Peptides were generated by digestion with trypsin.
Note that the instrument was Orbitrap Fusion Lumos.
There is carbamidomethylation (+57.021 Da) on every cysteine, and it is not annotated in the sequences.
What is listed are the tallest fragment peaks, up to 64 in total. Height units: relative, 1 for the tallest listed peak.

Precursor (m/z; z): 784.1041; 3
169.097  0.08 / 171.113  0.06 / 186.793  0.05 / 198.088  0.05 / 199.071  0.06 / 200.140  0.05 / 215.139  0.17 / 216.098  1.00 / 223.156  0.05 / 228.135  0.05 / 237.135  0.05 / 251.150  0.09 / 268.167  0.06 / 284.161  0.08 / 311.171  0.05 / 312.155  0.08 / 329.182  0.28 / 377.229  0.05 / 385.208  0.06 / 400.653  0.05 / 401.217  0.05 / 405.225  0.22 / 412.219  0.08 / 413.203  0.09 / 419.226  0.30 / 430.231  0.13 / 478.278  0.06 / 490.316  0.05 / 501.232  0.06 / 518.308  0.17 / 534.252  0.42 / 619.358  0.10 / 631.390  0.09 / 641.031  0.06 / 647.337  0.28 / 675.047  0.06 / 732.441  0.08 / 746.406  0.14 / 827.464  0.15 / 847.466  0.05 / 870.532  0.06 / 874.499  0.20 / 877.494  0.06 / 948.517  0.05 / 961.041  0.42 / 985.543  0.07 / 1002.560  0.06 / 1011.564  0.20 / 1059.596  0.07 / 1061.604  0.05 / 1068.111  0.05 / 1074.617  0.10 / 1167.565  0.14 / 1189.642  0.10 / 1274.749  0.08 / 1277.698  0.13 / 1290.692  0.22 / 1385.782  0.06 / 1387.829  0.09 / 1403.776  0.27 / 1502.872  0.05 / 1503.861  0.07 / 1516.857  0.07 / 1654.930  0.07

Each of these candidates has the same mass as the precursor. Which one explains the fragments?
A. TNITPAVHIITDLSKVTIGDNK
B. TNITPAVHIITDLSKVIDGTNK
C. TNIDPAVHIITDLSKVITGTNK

Option: B; peptide: TNITPAVHIITDLSKVIDGTNK.

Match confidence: 0.99
Peak annotations: 419.226 y4+, 534.252 y5+ +D, 647.337 y6+ +I, 746.406 y7+ +V, 874.499 y8+ +K, 1074.617 y10+ +LS, 1189.642 y11+ +D, 1290.692 y12+ +T, 1403.776 y13+ +I, 1516.857 y14+ +I, 827.464 y15++ +H, 961.041 y18++ +PAV, 1011.564 y19++ +T, 1068.111 y20++ +I, 216.098 b2+ +TN, 329.182 b3+ +I, 430.231 b4+ +T, 401.217 y4-H2O+, 1002.560 y19-H2O++, 1059.596 y20-NH3++, 198.088 b2-H2O+, 199.071 b2-NH3+, 311.171 b3-H2O+, 312.155 b3-NH3+, 412.219 b4-H2O+, 413.203 b4-NH3+, 169.097 int(PA), 171.113 int(AV), 200.140 int(NI-CO), 215.139 int(IT), 223.156 int(HI-CO), 228.135 int(NI), 237.135 int(VH), 251.150 int(HI), 268.167 int(PAV), 385.208 int(VIDG), 405.225 int(PAVH), 518.308 int(PAVHI), 631.390 int(PAVHII)